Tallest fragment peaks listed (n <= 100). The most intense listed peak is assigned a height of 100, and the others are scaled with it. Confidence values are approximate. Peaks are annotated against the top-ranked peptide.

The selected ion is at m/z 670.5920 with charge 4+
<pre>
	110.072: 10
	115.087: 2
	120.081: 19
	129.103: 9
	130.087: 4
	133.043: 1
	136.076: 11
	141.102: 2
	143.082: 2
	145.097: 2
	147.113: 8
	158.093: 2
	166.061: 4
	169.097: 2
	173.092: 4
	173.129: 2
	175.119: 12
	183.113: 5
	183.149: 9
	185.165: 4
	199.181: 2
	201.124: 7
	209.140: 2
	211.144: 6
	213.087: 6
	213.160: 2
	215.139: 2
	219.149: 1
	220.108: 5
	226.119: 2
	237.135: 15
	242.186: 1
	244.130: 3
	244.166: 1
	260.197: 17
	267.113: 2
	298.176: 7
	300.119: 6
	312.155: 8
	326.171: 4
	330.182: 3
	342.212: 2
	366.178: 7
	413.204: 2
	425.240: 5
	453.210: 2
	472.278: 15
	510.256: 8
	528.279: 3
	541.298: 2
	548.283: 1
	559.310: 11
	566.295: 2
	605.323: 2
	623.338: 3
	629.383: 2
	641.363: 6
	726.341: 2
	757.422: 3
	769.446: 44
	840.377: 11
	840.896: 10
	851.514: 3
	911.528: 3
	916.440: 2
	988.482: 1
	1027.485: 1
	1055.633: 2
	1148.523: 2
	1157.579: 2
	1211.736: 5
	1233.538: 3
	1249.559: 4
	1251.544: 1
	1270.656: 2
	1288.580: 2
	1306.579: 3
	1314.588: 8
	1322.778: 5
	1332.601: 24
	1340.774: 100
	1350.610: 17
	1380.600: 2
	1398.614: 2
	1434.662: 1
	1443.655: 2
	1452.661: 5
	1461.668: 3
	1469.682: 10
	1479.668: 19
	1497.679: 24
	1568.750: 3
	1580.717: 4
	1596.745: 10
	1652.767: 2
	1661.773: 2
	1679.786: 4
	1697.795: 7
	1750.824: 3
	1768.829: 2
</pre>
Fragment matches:
Imm-H: 110.072
internal-AA-28: 115.087
Imm-F: 120.081
y1-18: 129.103
y1-17: 130.087
Imm-C(cam): 133.043
internal-AP-28: 141.102
internal-AA: 143.082
internal-TA-28: 145.097
y1: 147.113
internal-AP: 169.097
internal-TA: 173.092
internal-SL-28: 173.129
internal-SL-18: 183.113
internal-PL-28: 183.149
internal-SL: 201.124
a2: 209.140
internal-PL: 211.144
internal-PD: 213.087
internal-TAA-18: 226.119
b2: 237.135
y2-18: 242.186
internal-TAA: 244.130
y2: 260.197
internal-PLS: 298.176
internal-SPD: 300.119
internal-PDI: 326.171
b3: 366.178
internal-LSPD: 413.204
b4: 453.210
y4: 472.278
internal-PLSPD: 510.256
y5-18: 541.298
b5-18: 548.283
y5: 559.310
b5: 566.295
internal-PLSPDI: 623.338
y15-18(2+): 757.422
y7: 769.446
y9: 911.528
b9: 988.482
b10: 1148.523
b11: 1249.559
b12-18: 1332.601
b12: 1350.610
a13: 1469.682
b13-18: 1479.668
b13: 1497.679
a14: 1568.750
b14: 1596.745
b15-18: 1679.786
b15: 1697.795
b16-18: 1750.824
b16: 1768.829
Likeliest peptide: VHESLGLDHC(cam)TTFVTAAAPLSPDIK (confident)
Bonds covered: 17 of 24
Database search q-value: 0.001
Neutral mass: 2678.339 Da

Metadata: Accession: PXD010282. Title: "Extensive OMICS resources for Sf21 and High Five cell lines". Organisms in this study: Spodoptera frugiperda and Trichoplusia ni. Conditions of this sample: strain: Sf21; material: cells; extract: tryptic peptides, high pH reversed-phase prefractionated; method: MaxQuant Andromeda peak list, HCD FTMS. Digestion was done with trypsin. Fragment peaks have been charge-reduced to 1+ wherever their charge could be determined.